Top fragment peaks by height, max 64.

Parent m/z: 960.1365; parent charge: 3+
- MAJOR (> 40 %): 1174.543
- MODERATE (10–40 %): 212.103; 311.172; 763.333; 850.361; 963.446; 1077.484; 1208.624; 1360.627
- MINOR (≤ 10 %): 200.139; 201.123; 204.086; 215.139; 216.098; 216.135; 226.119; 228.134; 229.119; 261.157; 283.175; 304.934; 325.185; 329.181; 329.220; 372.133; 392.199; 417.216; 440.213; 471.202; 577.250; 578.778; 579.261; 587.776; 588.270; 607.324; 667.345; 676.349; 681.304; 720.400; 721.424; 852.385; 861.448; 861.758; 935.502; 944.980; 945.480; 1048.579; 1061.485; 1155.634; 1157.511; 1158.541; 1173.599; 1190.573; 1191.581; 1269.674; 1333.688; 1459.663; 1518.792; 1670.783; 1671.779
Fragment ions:
ion	m/z
int(NL-CO)	200.139
int(LS)	201.123
int(PN)	212.103
int(IT)	215.139
int(TN)	216.098
b2	216.135
int(NL)	228.134
int(IF)	261.157
int(PNV)	311.172
int(PNL)	325.185
int(ITN)	329.181
b3	329.220
int(C(+57.02)PN)	372.133
int(IFM)	392.199
y3	417.216
int(C(+57.02)PNV)	471.202
y4	577.250
y9-H2O++	578.778
y9-NH3++	579.261
y9++	587.776
b5	607.324
b6	720.400
y5	763.333
y6	850.361
b8	935.502
y7	963.446
b9	1048.579
y8	1077.484
y9-NH3	1157.511
y9	1174.543
b10-NH3	1191.581
b10	1208.624
y10	1360.627
y11	1459.663
b13	1518.792
y13	1670.783
y13 isotope	1671.779
What it could be:
* SKIFMITNLC(+57.02)PNVWPNLSWC(+57.02)NQR	99%
Modifications: carbamidomethylation on C10 and carbamidomethylation on C20
Error: -0.0 ppm
Share of listed intensity explained: 83%
Bond coverage: 16 of 22
Protein's organism: Dreissena polymorpha
Precursor neutral mass: 2877.388 Da

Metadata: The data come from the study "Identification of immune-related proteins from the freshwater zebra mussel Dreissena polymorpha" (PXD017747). The sample material stems from Dreissena polymorpha. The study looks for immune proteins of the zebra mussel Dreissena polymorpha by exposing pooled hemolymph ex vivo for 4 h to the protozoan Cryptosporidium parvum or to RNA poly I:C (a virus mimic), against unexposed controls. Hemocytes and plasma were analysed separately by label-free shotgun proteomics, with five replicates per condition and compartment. The protein sample was treated with trypsin for digestion. Source instrument: Q Exactive HF.